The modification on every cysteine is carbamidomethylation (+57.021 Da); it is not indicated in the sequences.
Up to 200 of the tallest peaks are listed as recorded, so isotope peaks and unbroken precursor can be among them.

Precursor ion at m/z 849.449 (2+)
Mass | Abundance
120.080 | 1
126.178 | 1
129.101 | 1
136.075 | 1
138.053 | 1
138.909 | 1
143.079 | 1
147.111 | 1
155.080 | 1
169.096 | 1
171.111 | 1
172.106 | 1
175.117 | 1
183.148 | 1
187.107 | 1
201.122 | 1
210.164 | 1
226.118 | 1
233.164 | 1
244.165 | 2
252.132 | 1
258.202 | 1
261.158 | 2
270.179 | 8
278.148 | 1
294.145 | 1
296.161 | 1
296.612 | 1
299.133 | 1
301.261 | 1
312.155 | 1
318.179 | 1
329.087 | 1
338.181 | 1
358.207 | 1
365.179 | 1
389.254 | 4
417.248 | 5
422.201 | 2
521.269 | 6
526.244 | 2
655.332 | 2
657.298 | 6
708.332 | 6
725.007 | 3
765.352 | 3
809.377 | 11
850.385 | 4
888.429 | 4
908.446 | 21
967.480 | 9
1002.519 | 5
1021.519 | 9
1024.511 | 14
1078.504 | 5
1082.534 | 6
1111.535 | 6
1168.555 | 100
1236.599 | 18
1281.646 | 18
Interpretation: GVIFIGSGPYSVYNPK (99%)
Observed mass: 1696.883 Da | Order not shown by the fragments: G1-I3, P9-V12
Peak identities: 120.080 is immonium F; 129.101 is a(2); 136.075 is immonium Y; 147.111 is y(1); 155.080 is int. GP; 169.096 is int. SV-H2O; 171.111 is int. IG; 187.107 is int. SV; 233.164 is int. IF-CO; 244.165 is y(2); 261.158 is int. IF; 270.179 is b(3); 299.133 is int. GSGP; 318.179 is int. FIG; 358.207 is y(3); 389.254 is a(4); 417.248 is b(4); 521.269 is y(4); 967.480 is y(8); 1024.511 is y(9); 1111.535 is y(10); 1168.555 is y(11); 1281.646 is y(12)
Probably co-isolated: ESLESMLVTPTGDYR [z=2] - 175.117 is y(1); 338.181 is y(2); 708.332 is y(6); 809.377 is y(7); 908.446 is y(8); 1021.519 is y(9)

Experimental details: Digest: trypsin. Measured on Q Exactive.